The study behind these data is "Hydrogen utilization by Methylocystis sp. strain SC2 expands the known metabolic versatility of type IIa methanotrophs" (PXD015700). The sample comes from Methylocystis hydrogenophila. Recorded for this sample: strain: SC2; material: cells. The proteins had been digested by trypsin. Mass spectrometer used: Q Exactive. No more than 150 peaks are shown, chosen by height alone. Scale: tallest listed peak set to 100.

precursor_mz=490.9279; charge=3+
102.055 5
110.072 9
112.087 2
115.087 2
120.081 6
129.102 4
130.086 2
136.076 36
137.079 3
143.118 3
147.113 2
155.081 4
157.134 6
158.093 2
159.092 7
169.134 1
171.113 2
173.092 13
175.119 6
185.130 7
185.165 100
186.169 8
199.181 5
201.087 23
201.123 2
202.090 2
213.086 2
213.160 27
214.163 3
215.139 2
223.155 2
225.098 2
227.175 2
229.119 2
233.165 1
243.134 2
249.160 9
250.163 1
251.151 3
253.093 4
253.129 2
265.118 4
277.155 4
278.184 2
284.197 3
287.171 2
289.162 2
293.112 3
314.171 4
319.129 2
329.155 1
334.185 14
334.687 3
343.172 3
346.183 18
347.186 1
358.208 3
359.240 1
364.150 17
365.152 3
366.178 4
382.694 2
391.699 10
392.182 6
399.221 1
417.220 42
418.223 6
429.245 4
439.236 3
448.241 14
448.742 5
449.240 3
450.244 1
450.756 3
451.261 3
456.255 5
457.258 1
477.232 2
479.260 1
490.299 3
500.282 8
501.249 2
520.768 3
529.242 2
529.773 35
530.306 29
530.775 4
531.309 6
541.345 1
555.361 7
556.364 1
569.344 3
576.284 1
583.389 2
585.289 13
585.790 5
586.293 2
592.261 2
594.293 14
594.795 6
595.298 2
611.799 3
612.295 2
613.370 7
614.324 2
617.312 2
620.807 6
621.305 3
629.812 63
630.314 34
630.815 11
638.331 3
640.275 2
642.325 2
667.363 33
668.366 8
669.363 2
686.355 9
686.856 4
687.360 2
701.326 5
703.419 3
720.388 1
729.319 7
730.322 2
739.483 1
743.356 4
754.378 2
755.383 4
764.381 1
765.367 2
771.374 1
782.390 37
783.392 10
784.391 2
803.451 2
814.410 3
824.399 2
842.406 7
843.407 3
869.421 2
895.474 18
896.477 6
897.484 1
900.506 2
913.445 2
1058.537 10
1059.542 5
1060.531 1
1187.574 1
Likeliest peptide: VIAEYLDHLAGGGR
Assignment confidence: 0.99
Elemental formula: C65H103N19O20; Cleavages seen: 12 of 13; Order not shown by the fragments: none
Identified fragments: y1 +R (175.119), y3 +GG (289.162), y4 +G (346.183), y5 +A (417.220), y6 +L (530.306), y7 +H (667.363), y7++ (334.185), y8 +D (782.390), y8++ (391.699), y9 +L (895.474), y9++ (448.241), y10 +Y (1058.537), y10++ (529.773), y11 +E (1187.574), y11++ (594.293), y12++ +A (629.812), y13++ +I (686.355), b2 +VI (213.160), b3 +A (284.197), y1-NH3 (158.093), y4-NH3 (329.155), y8-H2O (764.381), y8-NH3 (765.367), y8-H2O++ (382.694), y9-H2O++ (439.236), y10-H2O++ (520.768), y11-H2O++ (585.289), y12-H2O++ (620.807), a2 (185.165), int(IA-CO) (157.134), int(AE-CO) (173.092), int(IA) (185.130), int(AE) (201.087), int(LD-CO) (201.123), int(HL-CO) (223.155), int(DH-CO) (225.098), int(LD) (229.119), int(YL-CO) (249.160), int(HL) (251.151), int(DH) (253.093), int(EY-CO) (265.118), int(YL) (277.155), int(EY) (293.112), int(IAE) (314.171), int(AEY) (364.150), int(LDH) (366.178), int(YLD) (392.182), int(IAEY) (477.232), int(LDHL) (479.260), int(YLDH) (529.242), immonium E (102.055), immonium H (110.072), immonium R-NH3 (112.087), immonium Y (136.076), immonium Y M+1 (137.079), a2 M+1 (186.169), int(AE) M+1 (202.090), b2 M+1 (214.163), int(YL-CO) M+1 (250.163), y7++ M+1 (334.687), y4 M+1 (347.186), int(AEY) M+1 (365.152), y5 M+1 (418.223), y9++ M+1 (448.742), y9++ M+2 (449.240), y6 M+1 (531.309), y11-H2O++ M+1 (585.790), y11-H2O++ M+2 (586.293), y11++ M+1 (594.795), y11++ M+2 (595.298), y12-H2O++ M+1 (621.305), y12++ M+1 (630.314), y12++ M+2 (630.815), y7 M+1 (668.366), y7 M+2 (669.363), y13++ M+1 (686.856), y13++ M+2 (687.360), y8 M+1 (783.392), y8 M+2 (784.391), y9 M+1 (896.477), y9 M+2 (897.484), y10 M+1 (1059.542)